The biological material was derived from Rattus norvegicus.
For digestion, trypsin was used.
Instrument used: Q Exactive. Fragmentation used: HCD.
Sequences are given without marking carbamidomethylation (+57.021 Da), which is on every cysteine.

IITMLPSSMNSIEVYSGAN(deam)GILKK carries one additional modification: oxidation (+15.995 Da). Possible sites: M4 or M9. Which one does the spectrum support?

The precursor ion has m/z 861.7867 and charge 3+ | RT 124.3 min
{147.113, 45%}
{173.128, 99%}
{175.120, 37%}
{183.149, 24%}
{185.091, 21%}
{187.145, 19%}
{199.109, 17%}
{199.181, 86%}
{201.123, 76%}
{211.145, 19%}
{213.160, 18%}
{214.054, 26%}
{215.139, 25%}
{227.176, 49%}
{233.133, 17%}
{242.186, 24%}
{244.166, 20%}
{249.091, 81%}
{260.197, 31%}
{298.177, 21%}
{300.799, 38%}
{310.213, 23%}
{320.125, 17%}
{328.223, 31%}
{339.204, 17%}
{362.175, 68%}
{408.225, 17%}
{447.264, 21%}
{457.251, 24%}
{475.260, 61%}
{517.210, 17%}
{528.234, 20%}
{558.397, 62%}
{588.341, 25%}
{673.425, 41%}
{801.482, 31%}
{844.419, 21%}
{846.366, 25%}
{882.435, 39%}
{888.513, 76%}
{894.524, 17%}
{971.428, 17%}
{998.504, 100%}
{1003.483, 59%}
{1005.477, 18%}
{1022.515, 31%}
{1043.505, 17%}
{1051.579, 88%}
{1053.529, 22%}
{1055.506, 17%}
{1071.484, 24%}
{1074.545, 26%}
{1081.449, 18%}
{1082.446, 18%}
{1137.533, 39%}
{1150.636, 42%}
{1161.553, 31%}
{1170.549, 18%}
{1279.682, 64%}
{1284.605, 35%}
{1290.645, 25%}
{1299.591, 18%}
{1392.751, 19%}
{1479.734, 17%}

Ion evidence (b4 at 475.260, b5 at 588.341 and y19++ at 998.504) fits M4, not M9. The modification sits at M4, so the peptide is IITM(ox)LPSSMNSIEVYSGAN(deam)GILKK.

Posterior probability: 98%
Ions assigned: 147.113: y1 +K, 558.397: y5, 673.425: y6 +N(deam), 801.482: y8 +GA, 888.513: y9 +S, 1051.579: y10 +Y, 1150.636: y11 +V, 1279.682: y12 +E, 998.504: y19++, 227.176: b2 +II, 328.223: b3 +T, 475.260: b4 +M(ox), 588.341: b5 +L, 310.213: b3-H2O, 457.251: b4-H2O, 199.181: a2, 447.264: a4, 298.177: internal LPS, 362.175: internal ITM(ox), 517.210: internal PSSMN